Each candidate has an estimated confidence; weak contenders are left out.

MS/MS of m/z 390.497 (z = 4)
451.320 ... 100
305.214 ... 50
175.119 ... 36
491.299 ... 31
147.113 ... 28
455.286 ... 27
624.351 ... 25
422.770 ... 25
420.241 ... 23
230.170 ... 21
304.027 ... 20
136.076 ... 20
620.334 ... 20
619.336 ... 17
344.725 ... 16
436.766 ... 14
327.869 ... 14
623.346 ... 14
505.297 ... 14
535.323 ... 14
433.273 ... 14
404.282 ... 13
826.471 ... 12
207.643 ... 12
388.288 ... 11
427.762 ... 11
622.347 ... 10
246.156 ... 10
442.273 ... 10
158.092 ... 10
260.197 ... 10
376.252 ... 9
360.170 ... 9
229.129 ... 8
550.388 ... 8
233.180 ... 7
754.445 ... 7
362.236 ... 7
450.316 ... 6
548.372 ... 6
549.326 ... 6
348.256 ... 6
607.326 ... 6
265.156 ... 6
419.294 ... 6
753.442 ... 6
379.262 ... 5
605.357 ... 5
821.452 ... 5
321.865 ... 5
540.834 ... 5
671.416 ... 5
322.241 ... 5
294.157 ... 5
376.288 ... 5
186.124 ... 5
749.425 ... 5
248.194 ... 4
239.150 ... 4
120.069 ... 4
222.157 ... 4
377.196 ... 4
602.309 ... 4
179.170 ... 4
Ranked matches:
  (tmtpro)-QVRPSHVK(tmtpro) - 99%
Intensity explained: 28%
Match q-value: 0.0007
Precursor neutral mass: 1557.959 Da
Annotation: tag ion = 305.214, b3++ = 344.725, b5-H2O++ = 427.762, b1 = 433.273, b5++ = 436.766, y1 = 451.320, b6++ = 505.297, y2 = 550.388, b3-NH3 = 671.416

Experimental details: The sample comes from Rattus norvegicus. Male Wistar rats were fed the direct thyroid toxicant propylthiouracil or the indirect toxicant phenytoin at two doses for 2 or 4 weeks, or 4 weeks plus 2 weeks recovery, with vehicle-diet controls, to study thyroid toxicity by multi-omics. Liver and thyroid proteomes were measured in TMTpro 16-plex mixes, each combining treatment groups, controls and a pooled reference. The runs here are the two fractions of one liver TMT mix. Conditions of this sample: strain: Wistar (RjHan:WI), male; material: liver; fraction: 2. Digestion: trypsin. Mass spectrometer: Q Exactive HF. Fragmentation method: HCD.